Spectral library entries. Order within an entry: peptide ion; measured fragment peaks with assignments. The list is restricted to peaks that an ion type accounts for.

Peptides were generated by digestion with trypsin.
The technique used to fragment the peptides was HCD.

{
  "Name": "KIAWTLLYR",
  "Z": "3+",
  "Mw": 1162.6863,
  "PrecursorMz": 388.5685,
  "mz_array": [84.081, 86.097, 101.107, 112.087, 136.076, 157.134, 158.092, 159.091, 175.119, 185.128, 187.144, 197.129, 199.181, 214.191, 215.138, 227.174, 249.159, 258.123, 277.155, 295.212, 313.222, 321.156, 338.182, 359.169, 434.237, 451.265, 499.298, 564.350, 572.353, 582.338, 600.349, 713.431],
  "intensity_array": [308, 999, 21, 28, 66, 42, 46, 68, 257, 59, 18, 16, 30, 15, 12, 12, 36, 15, 16, 13, 19, 67, 243, 25, 27, 432, 21, 135, 30, 68, 61, 17],
  "ann": ["immonium K-NH3", "immonium L/I", "a(1)", "immonium R-NH3", "immonium Y", "IA-CO internal", "y(1)-NH3", "immonium W", "y(1)", "IA internal", "TL-CO internal", "TL-H2O internal", "LL-CO internal", "a(2)", "TL internal", "LL internal", "LY-CO internal", "AW internal", "LY internal", "b(3)-H2O", "b(3)", "y(2)-NH3", "y(2)", "AWT internal", "y(3)-NH3", "y(3)", "b(4)", "y(4)", "a(5)", "b(5)-H2O", "b(5)", "b(6)"]
}
Probability: 99%

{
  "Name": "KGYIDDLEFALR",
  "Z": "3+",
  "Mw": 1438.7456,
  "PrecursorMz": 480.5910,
  "mz_array": [102.055, 120.081, 136.076, 158.092, 175.119, 271.176, 288.203, 359.240, 462.269, 506.308, 577.300, 617.345, 635.352, 692.325, 805.415],
  "intensity_array": [110, 999, 165, 52, 370, 82, 187, 98, 32, 234, 35, 44, 114, 172, 60],
  "ann": ["immonium E", "immonium F", "immonium Y", "y(1)-NH3", "y(1)", "y(2)-NH3", "y(2)", "y(3)", "b(4)", "y(4)", "b(5)", "y(5)-H2O", "y(5)", "b(6)", "b(7)"]
}
Probability: 99%

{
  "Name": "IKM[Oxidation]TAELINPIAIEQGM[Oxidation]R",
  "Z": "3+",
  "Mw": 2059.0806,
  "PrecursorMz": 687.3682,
  "mz_array": [158.091, 175.119, 242.186, 258.157, 282.181, 315.176, 325.186, 341.218, 379.176, 443.238, 449.167, 507.232, 515.773, 561.303, 572.276, 626.351, 636.274, 685.363, 690.345, 749.362, 756.399, 775.439, 785.417, 803.431, 820.397, 869.477, 901.448, 916.510, 933.489, 966.540, 1012.522, 1013.527, 1030.547, 1080.574, 1144.571],
  "intensity_array": [37, 155, 87, 37, 181, 96, 99, 103, 114, 146, 47, 191, 142, 48, 239, 76, 365, 317, 243, 368, 999, 40, 82, 470, 970, 112, 45, 198, 129, 484, 45, 61, 675, 87, 81],
  "ann": ["y(1)-NH3", "y(1)", "b(2)", "y(2)-CH4SO", "PIA internal", "y(3)-CH4SO", "INP internal", "LIN internal", "y(3)", "y(4)-CH4SO", "M[Oxidation]TAE internal", "y(4)", "y(9)^2", "b(5)", "y(5)-CH4SO", "b(6)-CH4SO", "y(5)", "y(6)-CH4SO", "b(6)", "y(6)", "y(7)-CH4SO", "a(7)", "b(7)-H2O", "b(7)", "y(7)", "y(8)-CH4SO", "y(16)-NH3^2", "b(8)", "y(8)", "y(9)-CH4SO", "y(9)-H2O", "b(9)-NH3", "b(9)", "y(10)-CH4SO", "y(10)"]
}
Probability: 99%